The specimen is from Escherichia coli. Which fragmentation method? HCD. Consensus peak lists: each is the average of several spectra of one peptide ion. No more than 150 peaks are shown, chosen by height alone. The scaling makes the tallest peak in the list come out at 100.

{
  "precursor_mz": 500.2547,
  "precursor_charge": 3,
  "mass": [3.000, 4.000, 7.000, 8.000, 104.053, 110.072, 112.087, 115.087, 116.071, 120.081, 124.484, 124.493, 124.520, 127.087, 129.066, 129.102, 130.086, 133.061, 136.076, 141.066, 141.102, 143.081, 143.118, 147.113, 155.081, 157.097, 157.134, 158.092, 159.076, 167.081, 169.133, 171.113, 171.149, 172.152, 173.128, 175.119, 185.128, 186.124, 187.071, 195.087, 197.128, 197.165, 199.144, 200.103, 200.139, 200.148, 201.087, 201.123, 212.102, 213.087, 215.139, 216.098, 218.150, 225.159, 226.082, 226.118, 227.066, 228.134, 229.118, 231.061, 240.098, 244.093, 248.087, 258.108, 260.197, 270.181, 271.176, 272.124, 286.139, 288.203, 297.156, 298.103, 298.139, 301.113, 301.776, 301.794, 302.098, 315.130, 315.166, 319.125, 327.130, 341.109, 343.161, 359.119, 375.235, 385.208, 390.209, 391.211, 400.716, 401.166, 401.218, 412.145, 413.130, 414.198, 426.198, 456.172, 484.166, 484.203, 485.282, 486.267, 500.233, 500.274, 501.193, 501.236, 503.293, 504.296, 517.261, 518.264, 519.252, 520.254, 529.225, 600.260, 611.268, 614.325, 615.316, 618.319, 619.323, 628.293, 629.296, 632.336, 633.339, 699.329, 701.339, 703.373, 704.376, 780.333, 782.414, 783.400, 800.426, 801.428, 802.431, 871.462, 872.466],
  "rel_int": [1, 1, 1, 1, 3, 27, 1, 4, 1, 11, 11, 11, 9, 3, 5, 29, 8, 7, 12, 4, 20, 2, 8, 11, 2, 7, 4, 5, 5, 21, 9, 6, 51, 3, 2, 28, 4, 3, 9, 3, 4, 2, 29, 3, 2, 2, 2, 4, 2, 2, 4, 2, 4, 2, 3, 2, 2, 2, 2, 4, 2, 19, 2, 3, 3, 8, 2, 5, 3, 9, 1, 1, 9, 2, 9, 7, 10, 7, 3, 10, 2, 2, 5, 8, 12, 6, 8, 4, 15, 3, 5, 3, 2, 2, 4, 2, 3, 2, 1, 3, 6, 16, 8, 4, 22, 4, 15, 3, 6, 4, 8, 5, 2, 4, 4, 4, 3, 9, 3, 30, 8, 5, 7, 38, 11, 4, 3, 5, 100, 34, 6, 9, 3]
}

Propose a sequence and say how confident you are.
VVADDQAPAEQSLR
Reliability: secure, 99%
Other candidates: nothing close

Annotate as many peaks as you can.
m/z 175.119: y1
m/z 288.203: y2
m/z 375.235: y3
m/z 503.293: y4
m/z 632.336: y5
m/z 703.373: y6
m/z 800.426: y7
m/z 400.716: y7++
m/z 871.462: y8
m/z 199.144: b2
m/z 270.181: b3
m/z 385.208: b4
m/z 628.293: b6
m/z 699.329: b7
m/z 158.092: y1-NH3
m/z 271.176: y2-NH3
m/z 485.282: y4-H2O
m/z 486.267: y4-NH3
m/z 614.325: y5-H2O
m/z 782.414: y7-H2O
m/z 783.400: y7-NH3
m/z 611.268: b6-NH3
m/z 171.149: a2
m/z 143.118: int. VA-CO
m/z 159.076: int. AD-CO
m/z 171.113: int. VA
m/z 173.128: int. SL-CO
m/z 187.071: int. AD
m/z 200.103: int. QA
m/z 201.087: int. AE
m/z 201.123: int. SL
m/z 216.098: int. QS
m/z 231.061: int. DD
m/z 240.098: int. EQ-H2O
m/z 244.093: int. DQ
m/z 258.108: int. EQ
m/z 286.139: int. VAD
m/z 297.156: int. QAP
m/z 298.139: int. PAE
m/z 302.098: int. ADD
m/z 315.130: int. DQA
m/z 359.119: int. DDQ
m/z 401.166: int. VADD
m/z 426.198: int. PAEQ
m/z 112.087: imm(R-NH3)
m/z 172.152: a2 isotope
m/z 200.148: b2 isotope
m/z 401.218: y7++ isotope
m/z 504.296: y4 isotope
m/z 629.296: b6 isotope
m/z 633.339: y5 isotope
m/z 704.376: y6 isotope
m/z 801.428: y7 isotope
m/z 802.431: y7 2nd isotope
m/z 872.466: y8 isotope

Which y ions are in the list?
y1, y2, y3, y4, y5, y6, y7 and y8.

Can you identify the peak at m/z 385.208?
The identity of the m/z 385.208 peak is b4: the first 4 residues (VVAD), charge 1+.

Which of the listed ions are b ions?
b2, b3, b4, b6 and b7.